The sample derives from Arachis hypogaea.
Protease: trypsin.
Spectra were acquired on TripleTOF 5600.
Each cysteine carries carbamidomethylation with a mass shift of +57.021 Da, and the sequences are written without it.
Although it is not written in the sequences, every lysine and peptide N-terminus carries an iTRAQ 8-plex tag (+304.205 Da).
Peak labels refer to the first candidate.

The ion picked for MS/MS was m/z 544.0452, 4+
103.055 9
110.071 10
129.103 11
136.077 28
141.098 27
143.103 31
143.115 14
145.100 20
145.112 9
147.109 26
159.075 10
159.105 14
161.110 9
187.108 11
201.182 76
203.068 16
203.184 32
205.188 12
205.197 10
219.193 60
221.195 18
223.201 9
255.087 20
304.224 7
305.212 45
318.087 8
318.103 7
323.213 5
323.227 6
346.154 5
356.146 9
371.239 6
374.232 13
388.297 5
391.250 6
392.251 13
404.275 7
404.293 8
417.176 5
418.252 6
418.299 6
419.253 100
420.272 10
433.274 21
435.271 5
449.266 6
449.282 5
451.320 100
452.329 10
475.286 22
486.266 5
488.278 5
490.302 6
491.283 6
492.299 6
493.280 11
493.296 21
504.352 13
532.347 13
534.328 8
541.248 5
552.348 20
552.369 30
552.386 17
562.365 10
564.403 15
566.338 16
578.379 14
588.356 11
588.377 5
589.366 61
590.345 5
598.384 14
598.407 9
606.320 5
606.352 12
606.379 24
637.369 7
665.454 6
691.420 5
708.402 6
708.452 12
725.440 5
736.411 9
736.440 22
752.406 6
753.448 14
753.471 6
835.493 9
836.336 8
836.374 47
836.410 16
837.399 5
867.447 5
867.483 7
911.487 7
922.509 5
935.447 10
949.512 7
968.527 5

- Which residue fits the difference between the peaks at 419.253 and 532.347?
  Gap: 113.094 | Match: leucine or isoleucine (L/I) | Residue mass: 113.084

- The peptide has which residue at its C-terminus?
  Lysine, K.

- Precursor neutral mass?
  2172.152 Da, from (m/z − 1.00728) × 4.

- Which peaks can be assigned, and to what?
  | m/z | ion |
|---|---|
| 451.320 | y1 |
| 566.338 | y2 |
| 752.406 | y4 |
| 922.509 | y6 |
| 419.253 | b1 |
| 532.347 | b2 |
| 589.366 | b3 |
| 736.440 | b4 |
| 835.493 | b5 |
| 504.352 | a2 |
| 305.212 | cleaved tag |

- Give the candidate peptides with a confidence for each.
  * NIGFVSDDVGLDADK, very strong

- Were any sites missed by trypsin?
  The peptide contains none.

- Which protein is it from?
  S-adenosylmethionine synthase (Ahy_B06g080772, A0A444YIX8), residues 77 to 91 (shared; other genes: 1).

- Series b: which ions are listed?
  b1, b2, b3, b4 and b5.